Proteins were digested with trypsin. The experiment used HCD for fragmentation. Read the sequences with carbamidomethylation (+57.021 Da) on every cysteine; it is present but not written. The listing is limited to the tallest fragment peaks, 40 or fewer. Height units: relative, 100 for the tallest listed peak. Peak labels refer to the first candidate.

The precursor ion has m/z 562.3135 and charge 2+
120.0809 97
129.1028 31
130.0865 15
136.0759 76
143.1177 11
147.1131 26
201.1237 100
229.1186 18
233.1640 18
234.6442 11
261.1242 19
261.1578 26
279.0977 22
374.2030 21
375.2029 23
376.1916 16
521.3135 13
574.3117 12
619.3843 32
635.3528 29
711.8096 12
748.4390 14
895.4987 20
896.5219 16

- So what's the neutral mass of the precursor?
  1122.612 Da; that is (m/z − 1.00728) times 2.

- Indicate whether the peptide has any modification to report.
  No, there is none to report.

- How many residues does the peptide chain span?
  Its length is 9 residues.

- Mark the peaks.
  120.0809: imm F | 129.1028: y1-18 | 130.0865: y1-17 | 147.1131: y1 | 201.1237: a2 | 229.1186: b2 | 261.1578: y2 | 375.2029: internal-FIN | 376.1916: b3 | 521.3135: y4 | 635.3528: y5 | 748.4390: y6 | 895.4987: y7

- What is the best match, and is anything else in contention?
  DIFINFINK, 0.99

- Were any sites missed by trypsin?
  No missed cleavages.

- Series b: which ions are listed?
  b2 and b3.

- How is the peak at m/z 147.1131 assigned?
  What appears at m/z 147.1131 is y1, namely the last residue (K), charge 1+.